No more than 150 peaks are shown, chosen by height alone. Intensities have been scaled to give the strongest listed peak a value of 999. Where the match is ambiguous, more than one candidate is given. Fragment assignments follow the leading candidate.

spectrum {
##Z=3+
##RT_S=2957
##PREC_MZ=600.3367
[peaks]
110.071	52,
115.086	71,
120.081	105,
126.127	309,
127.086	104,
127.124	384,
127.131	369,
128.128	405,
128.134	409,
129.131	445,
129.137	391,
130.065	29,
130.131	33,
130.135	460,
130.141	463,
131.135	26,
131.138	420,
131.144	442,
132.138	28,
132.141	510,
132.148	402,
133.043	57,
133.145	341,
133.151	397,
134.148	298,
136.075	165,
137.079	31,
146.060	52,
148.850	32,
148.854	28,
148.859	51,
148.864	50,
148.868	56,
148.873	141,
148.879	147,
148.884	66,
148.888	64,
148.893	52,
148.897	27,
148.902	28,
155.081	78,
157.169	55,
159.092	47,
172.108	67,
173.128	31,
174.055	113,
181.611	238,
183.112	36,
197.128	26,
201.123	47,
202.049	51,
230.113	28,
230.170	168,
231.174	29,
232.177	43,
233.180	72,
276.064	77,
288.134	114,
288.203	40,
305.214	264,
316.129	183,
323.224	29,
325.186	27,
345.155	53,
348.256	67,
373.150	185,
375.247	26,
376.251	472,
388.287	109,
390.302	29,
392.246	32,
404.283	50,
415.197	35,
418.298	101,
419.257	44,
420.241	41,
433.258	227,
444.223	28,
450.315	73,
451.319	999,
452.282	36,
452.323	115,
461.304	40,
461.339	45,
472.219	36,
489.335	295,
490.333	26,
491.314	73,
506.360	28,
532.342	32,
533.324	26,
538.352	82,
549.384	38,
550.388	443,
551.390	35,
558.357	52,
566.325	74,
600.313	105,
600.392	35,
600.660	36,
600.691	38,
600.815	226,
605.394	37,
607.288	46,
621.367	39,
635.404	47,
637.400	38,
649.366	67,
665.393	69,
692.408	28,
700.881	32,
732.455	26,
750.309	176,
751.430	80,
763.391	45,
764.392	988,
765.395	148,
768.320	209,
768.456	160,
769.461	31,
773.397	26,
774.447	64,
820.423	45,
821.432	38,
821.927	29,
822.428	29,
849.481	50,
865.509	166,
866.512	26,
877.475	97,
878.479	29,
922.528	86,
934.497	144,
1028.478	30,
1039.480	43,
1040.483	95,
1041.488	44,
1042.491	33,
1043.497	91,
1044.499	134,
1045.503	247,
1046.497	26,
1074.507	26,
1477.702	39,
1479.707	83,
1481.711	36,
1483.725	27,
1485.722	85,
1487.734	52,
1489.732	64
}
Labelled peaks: y1+ +K(tmtpro) = 451.319, y2+ +V = 550.388, y3+ +W(diox) = 768.456, y4+ +P = 865.509, y4++ = 433.258, y5+ +G = 922.528, b1+ +(tmtpro)-A = 376.251, b2+ +L = 489.335, b3+ +C(cam) = 649.366, b4+ +D = 764.392, b5+ +L = 877.475, b6+ +G = 934.497, y3-NH3+ = 751.430, a1+ = 348.256, a2+ = 461.339, a3+ = 621.367, a5+ = 849.481, GP-CO internal = 127.086, GP internal = 155.081, C(cam)D internal = 276.064, PW(diox)-CO internal = 288.134, PW(diox) internal = 316.129, GPW(diox) internal = 373.150, PW(diox)V internal = 415.197, GPW(diox)V internal = 472.219, immonium C(cam) = 133.043, immonium W = 159.092, tag ion = 305.214, tag reporter = 126.127, tag reporter = 127.124, tag reporter = 127.131, tag reporter = 128.128, tag reporter = 128.134, tag reporter = 129.131, tag reporter = 129.137, tag reporter = 130.131, tag reporter = 130.135, tag reporter = 130.141, tag reporter = 131.135, tag reporter = 131.138, tag reporter = 131.144, tag reporter = 132.138, tag reporter = 132.141, tag reporter = 132.148, tag reporter = 133.145, tag reporter = 133.151, tag reporter = 134.148, y1+ 13C = 452.323, y2+ 13C = 551.390, b4+ 13C = 765.395, y3+ 13C = 769.461, y4+ 13C = 866.512, b5+ 13C = 878.479
Proposed peptide: (tmtpro)-ALC(cam)DLGPW(diox)VK(tmtpro)
Match confidence: probable, 90%
Modifications: a TMTpro tag on the N-terminus, carbamidomethylation on C3, dioxidation on W8 and a TMTpro tag on K10
Elemental formula: C69[13C]14H133N15[15N]4O22S
Theoretical neutral mass: 1797.9944 Da
Precursor error: -3.4 ppm
Intensity explained: 68%
Bond coverage: 9 of 9
From protein: Vitamin K epoxide reductase complex subunit 1-like protein 1 (VKORC1L1, Q8N0U8)
Species: Homo sapiens

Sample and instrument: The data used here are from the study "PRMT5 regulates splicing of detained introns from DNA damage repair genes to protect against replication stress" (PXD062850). The analysed material came from Homo sapiens. Recorded for this sample: material: Merkel cell carcinoma cells. Peptides were produced with trypsin as the protease. Which instrument and fragmentation? Orbitrap Eclipse and HCD.